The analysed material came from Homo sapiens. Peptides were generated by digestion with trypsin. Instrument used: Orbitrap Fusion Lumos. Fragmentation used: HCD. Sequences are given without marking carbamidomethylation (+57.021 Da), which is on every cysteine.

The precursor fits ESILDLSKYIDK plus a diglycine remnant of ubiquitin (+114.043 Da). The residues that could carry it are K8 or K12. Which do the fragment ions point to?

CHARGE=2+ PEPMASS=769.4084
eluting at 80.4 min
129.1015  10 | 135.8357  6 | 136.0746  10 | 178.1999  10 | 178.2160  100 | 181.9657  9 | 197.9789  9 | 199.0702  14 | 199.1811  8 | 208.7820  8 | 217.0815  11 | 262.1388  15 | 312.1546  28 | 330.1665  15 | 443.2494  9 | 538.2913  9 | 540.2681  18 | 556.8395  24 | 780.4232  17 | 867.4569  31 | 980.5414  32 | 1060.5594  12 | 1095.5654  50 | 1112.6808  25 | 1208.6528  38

ESILDLSK(gg)YIDK, with K8 as the site. y2 at 262.1388 and y4 at 538.2913 can be explained by K8 but not by K12.

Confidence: 0.99
Peak identities:
262.14 y2
538.29 y4
780.42 y5
867.46 y6
980.54 y7
1095.57 y8
1208.65 y9
217.08 b2
330.17 b3
443.25 b4
129.10 y1-18
199.07 b2-18
312.15 b3-18
540.27 b5-18
136.07 Imm-Y